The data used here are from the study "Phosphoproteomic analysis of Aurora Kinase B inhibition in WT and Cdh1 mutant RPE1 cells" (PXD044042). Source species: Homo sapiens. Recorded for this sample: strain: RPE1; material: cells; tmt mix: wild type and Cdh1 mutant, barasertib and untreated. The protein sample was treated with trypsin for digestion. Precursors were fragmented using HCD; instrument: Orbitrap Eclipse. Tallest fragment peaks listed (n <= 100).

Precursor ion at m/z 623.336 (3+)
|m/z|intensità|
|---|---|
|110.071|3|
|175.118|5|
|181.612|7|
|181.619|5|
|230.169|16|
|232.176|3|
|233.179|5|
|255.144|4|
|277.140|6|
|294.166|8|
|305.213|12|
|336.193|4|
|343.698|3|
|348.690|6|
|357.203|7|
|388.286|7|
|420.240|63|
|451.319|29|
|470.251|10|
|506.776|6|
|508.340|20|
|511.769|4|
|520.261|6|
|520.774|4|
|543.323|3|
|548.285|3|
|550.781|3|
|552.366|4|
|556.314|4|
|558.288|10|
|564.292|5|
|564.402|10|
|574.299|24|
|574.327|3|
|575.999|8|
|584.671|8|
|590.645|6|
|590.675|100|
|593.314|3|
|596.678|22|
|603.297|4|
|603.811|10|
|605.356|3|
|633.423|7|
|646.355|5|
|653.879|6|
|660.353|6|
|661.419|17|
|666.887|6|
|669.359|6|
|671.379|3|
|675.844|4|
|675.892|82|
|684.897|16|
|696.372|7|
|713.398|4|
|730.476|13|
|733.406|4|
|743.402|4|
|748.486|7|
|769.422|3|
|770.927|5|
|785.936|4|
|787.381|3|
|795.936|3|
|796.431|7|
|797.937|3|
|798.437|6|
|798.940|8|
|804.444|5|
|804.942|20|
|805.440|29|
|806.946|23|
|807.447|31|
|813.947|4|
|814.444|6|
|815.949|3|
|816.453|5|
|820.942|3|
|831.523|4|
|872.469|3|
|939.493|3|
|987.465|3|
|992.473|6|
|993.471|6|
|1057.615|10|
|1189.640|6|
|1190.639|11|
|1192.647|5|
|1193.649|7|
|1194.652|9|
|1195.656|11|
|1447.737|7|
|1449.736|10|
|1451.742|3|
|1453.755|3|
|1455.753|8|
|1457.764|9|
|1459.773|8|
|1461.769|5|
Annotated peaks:
ion	m/z
y1 +K[+304.2071]	451.319
y2 +I	564.402
y4 +PS	748.486
b1 +[+304.2071]-D	420.240
b3 +HR	713.398
b3++	357.203
b5 +PE	939.493
b5++	470.251
y3-H2O	633.423
y4-H2O	730.476
y5-H3PO4	831.523
y6-H2O++	520.774
y7-H3PO4	1057.615
y9-H3PO4++	675.892
b3-NH3	696.372
b3-NH3++	348.690
b6-H3PO4++	511.769
b8-H3PO4++	603.811
b9-H3PO4++	660.353
precursor-H3PO4+++	590.675
internal HRPE	520.261
immonium H	110.071
cleaved tag	305.213
Candidates, best first:
#1 [+304.2071]-DHRPET[+79.9663]PSIK[+304.2071], 0.80
#2 [+304.2071]-DHRPETPS[+79.9663]IK[+304.2071], 0.15
Source protein: PH and SEC7 domain-containing protein 3 (PSD3, Q9NYI0)
Position in protein: 1035-1044
Taxon: Homo sapiens
Observed mass: 1866.986 Da